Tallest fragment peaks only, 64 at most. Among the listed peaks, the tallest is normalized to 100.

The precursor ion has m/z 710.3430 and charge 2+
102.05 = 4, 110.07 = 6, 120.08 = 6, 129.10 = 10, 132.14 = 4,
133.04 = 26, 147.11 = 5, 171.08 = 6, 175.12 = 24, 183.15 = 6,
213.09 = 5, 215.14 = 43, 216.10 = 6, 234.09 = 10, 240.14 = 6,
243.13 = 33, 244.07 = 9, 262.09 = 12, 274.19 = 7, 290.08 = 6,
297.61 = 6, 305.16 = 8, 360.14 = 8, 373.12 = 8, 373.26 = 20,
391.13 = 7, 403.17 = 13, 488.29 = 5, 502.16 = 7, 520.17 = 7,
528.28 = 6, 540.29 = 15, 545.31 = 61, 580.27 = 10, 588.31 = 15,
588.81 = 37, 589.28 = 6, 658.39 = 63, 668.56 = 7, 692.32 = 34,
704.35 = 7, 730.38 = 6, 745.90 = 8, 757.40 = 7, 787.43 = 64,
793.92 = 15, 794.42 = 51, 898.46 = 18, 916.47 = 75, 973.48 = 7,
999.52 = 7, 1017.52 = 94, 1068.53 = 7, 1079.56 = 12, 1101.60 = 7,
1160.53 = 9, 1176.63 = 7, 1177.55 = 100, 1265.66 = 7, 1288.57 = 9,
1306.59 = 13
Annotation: 175.12 y1 +R, 274.19 y2 +V, 373.26 y3 +V, 488.29 y4 +D, 545.31 y5 +G, 658.39 y6 +L, 787.43 y7 +E, 916.47 y8 +E, 1017.52 y9 +T, 1177.55 y10 +C(cam), 589.28 y10²⁺, 1306.59 y11 +E, 243.13 b2 +LE, 403.17 b3 +C(cam), 528.28 y5-NH3, 898.46 y8-H2O, 999.52 y9-H2O, 1160.53 y10-NH3, 580.27 y10-H2O²⁺, 215.14 a2, 234.09 int C(cam)T-CO, 244.07 int C(cam)T-H2O, 262.09 int C(cam)T, 290.08 int EC(cam), 360.14 int TEE, 373.12 int EC(cam)T-H2O, 391.13 int EC(cam)T, 520.17 int EC(cam)TE, 102.05 Imm-E, 133.04 Imm-C(cam)
Peptide matches:
#1 LEC(cam)TEELGDVVR [confident, 99%]
Modified residues: carbamidomethylation on C3
Theoretical neutral mass: 1418.6711 Da
Error: +0.2 ppm
Explained intensity: 69%
Cleavages seen: 11 of 11
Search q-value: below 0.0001
Source protein: Clathrin heavy chain (TGME49_290950, S8G8J0)
Residues: 487-498
Species: Toxoplasma gondii
Precursor neutral mass: 1418.671 Da
Stretches of unproven order: none

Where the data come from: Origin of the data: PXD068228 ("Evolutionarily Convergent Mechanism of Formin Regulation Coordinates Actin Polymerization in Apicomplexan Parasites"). The sample was obtained from Toxoplasma gondii ME49. The sample: strain: ME49; extract: in-gel tryptic digest. Proteolysis: trypsin. Analysis was carried out on Orbitrap Eclipse.